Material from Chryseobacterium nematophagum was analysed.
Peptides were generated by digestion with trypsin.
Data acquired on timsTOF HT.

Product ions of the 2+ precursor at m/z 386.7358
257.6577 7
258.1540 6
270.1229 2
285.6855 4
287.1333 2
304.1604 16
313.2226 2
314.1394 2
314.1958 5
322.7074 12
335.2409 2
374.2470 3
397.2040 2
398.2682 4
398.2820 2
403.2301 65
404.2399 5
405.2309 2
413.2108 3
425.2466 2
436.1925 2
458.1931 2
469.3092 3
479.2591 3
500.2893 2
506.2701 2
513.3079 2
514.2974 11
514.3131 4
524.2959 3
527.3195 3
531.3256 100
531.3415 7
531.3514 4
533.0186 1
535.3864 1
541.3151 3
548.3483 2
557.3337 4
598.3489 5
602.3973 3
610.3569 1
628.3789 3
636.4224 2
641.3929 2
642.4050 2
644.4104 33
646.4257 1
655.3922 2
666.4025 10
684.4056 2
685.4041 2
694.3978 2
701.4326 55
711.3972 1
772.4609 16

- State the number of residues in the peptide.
  7 residues long.

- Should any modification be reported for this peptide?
  No modifications to list.

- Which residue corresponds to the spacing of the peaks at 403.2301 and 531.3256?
  Gap 128.0955: lysine (K), residue mass 128.0950.

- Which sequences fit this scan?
  AGLKVER (confident, 99%)

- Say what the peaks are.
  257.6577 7 y4-NH3²⁺
258.1540 6 unassigned
270.1229 2 unassigned
285.6855 4 unassigned
287.1333 2 y2-NH3
304.1604 16 y2
313.2226 2 unassigned
314.1394 2 unassigned
314.1958 5 y5-NH3²⁺
322.7074 12 y5²⁺
335.2409 2 unassigned
374.2470 3 unassigned
397.2040 2 unassigned
398.2682 4 unassigned
398.2820 2 unassigned
403.2301 65 y3
404.2399 5 unassigned
405.2309 2 unassigned
413.2108 3 unassigned
425.2466 2 unassigned
436.1925 2 unassigned
458.1931 2 unassigned
469.3092 3 b5
479.2591 3 unassigned
500.2893 2 unassigned
506.2701 2 unassigned
513.3079 2 y4-H2O
514.2974 11 y4-NH3
514.3131 4 unassigned
524.2959 3 unassigned
527.3195 3 unassigned
531.3256 100 y4
531.3415 7 unassigned
531.3514 4 unassigned
533.0186 1 unassigned
535.3864 1 unassigned
541.3151 3 unassigned
548.3483 2 unassigned
557.3337 4 unassigned
598.3489 5 b6
602.3973 3 unassigned
610.3569 1 unassigned
628.3789 3 unassigned
636.4224 2 unassigned
641.3929 2 unassigned
642.4050 2 unassigned
644.4104 33 y5
646.4257 1 unassigned
655.3922 2 unassigned
666.4025 10 unassigned
684.4056 2 y6-NH3
685.4041 2 unassigned
694.3978 2 unassigned
701.4326 55 y6
711.3972 1 unassigned
772.4609 16 unassigned

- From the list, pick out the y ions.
  y2, y3, y4, y5 and y6.

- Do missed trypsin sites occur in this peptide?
  1 left uncut: after K4.

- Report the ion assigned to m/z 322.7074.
  m/z: 322.7074 | Ion: y5²⁺ | Description: the last 5 residues (LKVER), charge 2+